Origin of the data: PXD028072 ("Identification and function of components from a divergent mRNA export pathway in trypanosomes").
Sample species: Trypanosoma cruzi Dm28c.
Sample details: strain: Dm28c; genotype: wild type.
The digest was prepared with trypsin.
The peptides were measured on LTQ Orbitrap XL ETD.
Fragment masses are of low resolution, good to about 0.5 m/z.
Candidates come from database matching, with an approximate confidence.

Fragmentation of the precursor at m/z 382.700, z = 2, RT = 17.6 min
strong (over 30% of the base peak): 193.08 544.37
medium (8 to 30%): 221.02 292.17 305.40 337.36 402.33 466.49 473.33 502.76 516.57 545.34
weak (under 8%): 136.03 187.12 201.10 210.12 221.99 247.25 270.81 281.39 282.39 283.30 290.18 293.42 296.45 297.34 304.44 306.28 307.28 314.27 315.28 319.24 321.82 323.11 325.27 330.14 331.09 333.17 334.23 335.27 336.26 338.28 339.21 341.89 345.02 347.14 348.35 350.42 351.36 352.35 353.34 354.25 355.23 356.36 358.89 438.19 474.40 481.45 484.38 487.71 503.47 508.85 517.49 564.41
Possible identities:
- GYAAPSAK (0.98)
Chemical formula: C34H53N9O11
Calculated monoisotopic mass: 763.3865 Da
Explained intensity: 49%
Peak identities: 544.37 y6 | 193.08 a2 | 221.02 b2 | 473.33 y5 | 292.17 b3 | 545.34 y6+i | 402.33 y4 | 305.40 y3 | 136.03 imm(Y) | 474.40 y5+i